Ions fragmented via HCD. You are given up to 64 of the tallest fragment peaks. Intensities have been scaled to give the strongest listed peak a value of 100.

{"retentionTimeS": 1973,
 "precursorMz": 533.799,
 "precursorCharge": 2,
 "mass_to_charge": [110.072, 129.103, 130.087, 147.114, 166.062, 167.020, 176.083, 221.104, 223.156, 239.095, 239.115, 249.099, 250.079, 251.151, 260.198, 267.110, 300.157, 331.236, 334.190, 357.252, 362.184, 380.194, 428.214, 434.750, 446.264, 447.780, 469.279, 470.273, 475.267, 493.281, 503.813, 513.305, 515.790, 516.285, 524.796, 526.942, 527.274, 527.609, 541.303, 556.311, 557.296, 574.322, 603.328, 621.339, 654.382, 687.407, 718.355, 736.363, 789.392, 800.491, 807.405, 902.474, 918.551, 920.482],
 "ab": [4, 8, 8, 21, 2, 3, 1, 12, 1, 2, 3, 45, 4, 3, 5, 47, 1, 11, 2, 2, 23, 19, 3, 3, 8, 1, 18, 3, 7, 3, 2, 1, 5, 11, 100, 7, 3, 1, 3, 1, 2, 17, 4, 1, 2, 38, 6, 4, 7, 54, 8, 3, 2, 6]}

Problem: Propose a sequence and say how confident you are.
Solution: EHLLQDAIK 99%

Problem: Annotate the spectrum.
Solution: 147.11: y1+, 260.20: y2+, 331.24: y3+, 446.26: y4+, 574.32: y5+, 687.41: y6+, 800.49: y7+, 469.28: y8++, 267.11: b2+, 380.19: b3+, 493.28: b4+, 621.34: b5+, 736.36: b6+, 807.41: b7+, 920.48: b8+, 129.10: y1-H2O+, 130.09: y1-NH3+, 556.31: y5-H2O+, 557.30: y5-NH3+, 249.10: b2-H2O+, 362.18: b3-H2O+, 475.27: b4-H2O+, 603.33: b5-H2O+, 718.36: b6-H2O+, 789.39: b7-H2O+, 902.47: b8-H2O+, 239.12: a2+, 524.80: p-H2O++, 223.16: internal HL-CO, 251.15: internal HL, 300.16: internal DAI, 428.21: internal LQDA, 110.07: H immonium

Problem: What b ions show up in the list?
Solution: b2, b3, b4, b5, b6, b7 and b8.

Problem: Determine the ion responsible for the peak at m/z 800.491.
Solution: The signal at m/z 800.491 corresponds to y7+, namely the last 7 residues (LLQDAIK), charge 1+.

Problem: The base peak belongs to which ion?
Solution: The ion p-H2O++ accounts for m/z 524.796: the whole peptide after loss of water.